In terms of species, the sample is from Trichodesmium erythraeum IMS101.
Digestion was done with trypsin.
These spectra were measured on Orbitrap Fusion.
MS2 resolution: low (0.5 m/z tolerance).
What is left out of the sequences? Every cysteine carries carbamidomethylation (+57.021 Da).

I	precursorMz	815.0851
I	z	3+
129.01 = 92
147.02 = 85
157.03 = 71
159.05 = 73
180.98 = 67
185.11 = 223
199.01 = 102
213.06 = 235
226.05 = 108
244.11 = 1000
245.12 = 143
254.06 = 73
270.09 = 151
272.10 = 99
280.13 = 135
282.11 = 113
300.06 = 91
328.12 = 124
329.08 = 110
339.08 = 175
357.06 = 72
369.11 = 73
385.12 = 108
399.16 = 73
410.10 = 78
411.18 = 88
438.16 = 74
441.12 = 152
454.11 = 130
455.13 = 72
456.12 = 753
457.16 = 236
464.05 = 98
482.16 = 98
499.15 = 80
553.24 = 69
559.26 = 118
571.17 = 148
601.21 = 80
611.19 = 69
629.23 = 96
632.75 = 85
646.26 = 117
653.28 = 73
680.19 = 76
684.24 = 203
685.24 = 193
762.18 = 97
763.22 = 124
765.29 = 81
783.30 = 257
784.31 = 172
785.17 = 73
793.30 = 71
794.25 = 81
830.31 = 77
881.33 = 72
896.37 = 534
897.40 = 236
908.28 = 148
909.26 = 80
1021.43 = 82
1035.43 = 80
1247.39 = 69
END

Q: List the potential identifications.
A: IAPTVSNFFDGPDSVLVIDPDPK
P(correct): 0.99

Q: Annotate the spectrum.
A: 129.01 [y_1-H2O] | 147.02 [y_1] | 157.03 [a_2] | 185.11 [b_2] | 226.05 [y_2-H2O] | 244.11 [y_2] | 254.06 [a_3] | 282.11 [b_3] | 438.16 [y_4-H2O] | 456.12 [y_4] | 457.16 [y_4 M+1] | 482.16 [b_5] | 553.24 [y_5-H2O] | 571.17 [y_5] | 684.24 [y_6] | 765.29 [y_7-H2O or b_15-H2O^2] | 783.30 [y_7] | 830.31 [b_8] | 881.33 [y_16^2] | 896.37 [y_8] | 897.40 [y_8 M+1]

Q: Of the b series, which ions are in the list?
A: b2, b3, b5 and b8.

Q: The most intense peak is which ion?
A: Ion: y_2. m/z: 244.11. Corresponds to the last 2 residues (PK), charge 1+.

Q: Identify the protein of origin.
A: Glycine--tRNA ligase beta subunit (glyS, Q10WA6), residues 669 to 691.

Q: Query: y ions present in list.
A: y1, y2, y4, y5, y6, y7, y8 and y16.